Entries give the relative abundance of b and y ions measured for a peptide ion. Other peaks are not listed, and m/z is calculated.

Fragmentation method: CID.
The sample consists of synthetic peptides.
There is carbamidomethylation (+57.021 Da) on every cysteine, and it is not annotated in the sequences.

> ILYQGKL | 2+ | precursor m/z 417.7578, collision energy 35
132.102 (20) "y1"
227.175 (350) "b2"
304.674 (70) "y5++"
317.218 (60) "y3"
352.211 (40) "b6++"
361.216 (30) "y6++"
390.239 (120) "b3"
445.277 (50) "y4"
518.297 (40) "b4"
575.319 (10) "b5"
608.340 (999) "y5"
703.414 (100) "b6"
721.424 (90) "y6"

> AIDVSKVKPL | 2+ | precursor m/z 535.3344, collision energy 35
185.128 (130) "b2"
229.155 (839) "y2"
300.155 (450) "b3"
336.226 (30) "y6++"
357.250 (220) "y3"
385.760 (100) "y7++"
399.224 (110) "b4"
421.261 (20) "b8++"
443.274 (999) "y8++"
456.318 (160) "y4"
469.787 (340) "b9++"
486.256 (150) "b5"
499.816 (140) "y9++"
584.413 (150) "y5"
614.351 (130) "b6"
671.445 (549) "y6"
713.419 (549) "b7"
770.513 (210) "y7"
841.514 (709) "b8"
885.540 (619) "y8"
938.567 (20) "b9"

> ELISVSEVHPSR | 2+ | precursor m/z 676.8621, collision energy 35
243.134 (100) "b2"
262.151 (20) "y2"
356.218 (40) "b3"
359.204 (669) "y3"
406.206 (50) "y7++"
443.250 (30) "b4"
455.741 (40) "y8++"
496.263 (709) "y4"
497.764 (40) "b9++"
499.257 (220) "y9++"
542.318 (40) "b5"
546.290 (30) "b10++"
555.799 (500) "y10++"
589.806 (10) "b11++"
595.331 (290) "y5"
612.341 (140) "y11++"
629.350 (30) "b6"
724.374 (180) "y6"
758.393 (30) "b7"
811.406 (999) "y7"
857.461 (60) "b8"
910.474 (240) "y8"
994.520 (579) "b9"
997.506 (599) "y9"
1091.573 (20) "b10"
1110.590 (110) "y10"
1178.605 (30) "b11"